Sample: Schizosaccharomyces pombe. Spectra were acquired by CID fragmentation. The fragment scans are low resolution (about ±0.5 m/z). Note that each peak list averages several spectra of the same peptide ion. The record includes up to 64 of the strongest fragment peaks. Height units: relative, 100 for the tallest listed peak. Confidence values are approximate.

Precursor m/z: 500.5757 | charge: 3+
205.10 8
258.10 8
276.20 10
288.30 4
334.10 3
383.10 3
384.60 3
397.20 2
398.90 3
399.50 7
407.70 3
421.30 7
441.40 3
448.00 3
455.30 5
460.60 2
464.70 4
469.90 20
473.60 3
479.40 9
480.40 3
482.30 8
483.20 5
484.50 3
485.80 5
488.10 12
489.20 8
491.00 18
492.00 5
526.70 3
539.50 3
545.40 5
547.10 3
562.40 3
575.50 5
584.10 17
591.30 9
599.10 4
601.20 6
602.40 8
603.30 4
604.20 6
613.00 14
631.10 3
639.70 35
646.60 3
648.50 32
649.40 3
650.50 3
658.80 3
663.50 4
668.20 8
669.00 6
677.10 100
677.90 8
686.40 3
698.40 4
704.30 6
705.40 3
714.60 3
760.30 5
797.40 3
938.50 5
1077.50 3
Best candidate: FGENNPHLSVEEK
Assignment confidence: confident, 99%
Mods: none; Chemical formula: C65H98N18O23; Theoretical neutral mass: 1498.7052 Da; Source protein: Probable nucleolar complex protein 14 (nop14, O43051)
Peak labels:
mz,ion
205.10,b2
258.10,y2-H2O
276.20,y2
334.10,b3
421.30,y7++
455.30,b8++
469.90,y8++
584.10,y10++
591.30,y5
613.00,b11++
648.50,y11++
677.10,y12++
686.40,y6-H2O
704.30,y6
705.40,y6 13C
938.50,y8
1077.50,b10-H2O